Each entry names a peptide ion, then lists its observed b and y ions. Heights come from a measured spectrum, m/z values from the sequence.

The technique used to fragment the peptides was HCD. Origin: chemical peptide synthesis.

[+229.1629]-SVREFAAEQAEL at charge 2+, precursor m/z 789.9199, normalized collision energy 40
<pre>
[624.333,100] (b9^2),
[560.303,91] (b8^2),
[1119.600,36] (b8),
[495.782,25] (b7^2),
[659.851,22] (b10^2),
[460.264,20] (b6^2),
[990.557,14] (b7),
[132.102,10] (y1),
[724.373,10] (b11^2),
[1247.658,10] (b9),
[317.202,9] (b1),
[919.520,7] (b6),
[572.372,5] (b3),
[416.271,4] (b2),
[701.414,4] (b4),
[848.483,4] (b5),
[1262.638,4] (y11)
</pre>

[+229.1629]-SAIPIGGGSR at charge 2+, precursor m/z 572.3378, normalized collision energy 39
<pre>
[501.323,100] (b3),
[388.239,85] (b2),
[643.352,68] (y7),
[317.202,26] (b1),
[175.119,24] (y1),
[827.473,13] (y9),
[711.460,11] (b5),
[756.436,10] (y8),
[433.215,9] (y5),
[598.376,5] (b4),
[768.482,5] (b6),
[546.299,4] (y6),
[262.151,3] (y2),
[376.194,3] (y4),
[825.503,3] (b7),
[882.525,3] (b8),
[319.172,2] (y3),
[322.180,2] (y7^2)
</pre>

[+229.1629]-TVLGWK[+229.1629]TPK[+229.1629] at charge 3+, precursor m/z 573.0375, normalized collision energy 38
<pre>
[473.328,100] (y2),
[572.368,91] (b6^2),
[430.286,56] (b2),
[587.871,54] (y6^2),
[644.413,53] (y7^2),
[331.218,50] (b1),
[376.276,46] (y1),
[574.376,44] (y3),
[622.892,42] (b7^2),
[543.370,33] (b3),
[600.392,33] (b4),
[693.947,31] (y8^2),
[559.360,20] (y5^2),
[466.321,16] (y4^2),
[786.471,10] (b5),
[931.634,6] (y4),
[1174.735,6] (y6),
[1143.729,4] (b6),
[1244.777,4] (b7)
</pre>

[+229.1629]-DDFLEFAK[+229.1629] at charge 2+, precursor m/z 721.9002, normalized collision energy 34
<pre>
[460.224,100] (b2),
[376.276,48] (y1),
[594.381,47] (y3),
[849.419,44] (b5),
[345.197,41] (b1),
[723.424,38] (y4),
[983.576,38] (y6),
[607.292,35] (b3),
[447.313,30] (y2),
[720.377,29] (b4),
[836.508,22] (y5),
[996.488,22] (b6),
[1098.603,20] (y7),
[1067.525,19] (b7)
</pre>

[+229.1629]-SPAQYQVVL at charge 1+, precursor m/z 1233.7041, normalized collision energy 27
<pre>
[1003.541,100] (b7),
[1102.609,86] (b8),
[904.473,70] (b6),
[776.414,41] (b5),
[613.351,40] (b4),
[917.509,25] (y8),
[317.202,21] (b1),
[485.292,13] (b3),
[414.255,1] (b2),
[749.419,1] (y6)
</pre>

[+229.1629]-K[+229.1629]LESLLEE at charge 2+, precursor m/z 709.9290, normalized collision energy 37
<pre>
[515.339,100] (b5^2),
[458.797,74] (b4^2),
[571.881,62] (b6^2),
[636.402,47] (b7^2),
[916.587,8] (b4),
[1029.671,8] (b5),
[587.428,6] (b1),
[829.555,5] (b3),
[148.060,4] (y1),
[277.103,3] (y2),
[1142.755,3] (b6),
[390.187,2] (y3),
[700.512,2] (b2)
</pre>

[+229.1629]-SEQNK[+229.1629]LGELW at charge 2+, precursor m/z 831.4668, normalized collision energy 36
<pre>
[672.880,100] (b8^2),
[673.369,80] (y9^2),
[523.306,30] (b5^2),
[608.359,27] (b7^2),
[729.422,26] (b9^2),
[446.245,21] (b2),
[579.848,20] (b6^2),
[688.346,17] (b4),
[574.303,16] (b3),
[317.202,14] (b1),
[974.587,10] (y6),
[1088.630,6] (y7),
[205.097,5] (y1),
[1216.689,5] (y8),
[1345.731,5] (y9),
[1045.604,4] (b5),
[1344.752,3] (b8),
[318.181,2] (y2),
[1215.710,2] (b7)
</pre>

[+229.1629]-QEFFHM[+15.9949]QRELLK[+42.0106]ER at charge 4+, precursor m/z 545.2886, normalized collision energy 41
<pre>
[120.081,100] (immonium F),
[487.271,87] (b2),
[634.340,42] (b3),
[358.229,36] (b1),
[175.119,25] (y1),
[474.267,17] (y3),
[781.408,16] (b4),
[587.351,14] (y4),
[557.322,11] (y8^2),
[304.162,7] (y2),
[700.435,6] (y5),
[829.478,6] (y6),
[459.737,4] (b5^2),
[493.293,4] (y7^2),
[630.840,4] (y9^2)
</pre>

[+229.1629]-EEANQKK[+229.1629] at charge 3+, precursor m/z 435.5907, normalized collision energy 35
<pre>
[376.276,100] (y1),
[488.255,53] (b2),
[559.292,43] (b3),
[504.371,38] (y2),
[673.335,32] (b4),
[359.213,14] (b1),
[252.689,8] (y2^2),
[801.394,7] (b5),
[632.429,5] (y3),
[316.718,2] (y3^2),
[929.489,2] (b6),
[746.472,1] (y4)
</pre>

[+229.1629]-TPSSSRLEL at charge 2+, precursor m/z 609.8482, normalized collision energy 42
<pre>
[331.218,100] (b1),
[888.479,66] (y8),
[423.238,33] (b6^2),
[602.335,26] (b4),
[515.303,20] (b3),
[689.367,15] (b5),
[544.301,14] (b8^2),
[791.426,11] (y7),
[132.102,9] (y1),
[261.145,5] (y2),
[617.362,5] (y5),
[704.394,5] (y6),
[479.780,4] (b7^2),
[374.229,2] (y3),
[444.743,1] (y8^2)
</pre>

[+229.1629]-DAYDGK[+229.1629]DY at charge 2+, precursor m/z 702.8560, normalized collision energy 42
<pre>
[345.197,100] (b1),
[694.325,88] (b4),
[711.387,62] (y4),
[416.234,46] (b2),
[579.298,27] (b3),
[612.319,23] (b7^2),
[826.414,16] (y5),
[1060.515,16] (y7),
[751.346,10] (b5),
[989.478,10] (y6),
[654.366,6] (y3),
[554.806,4] (b6^2)
</pre>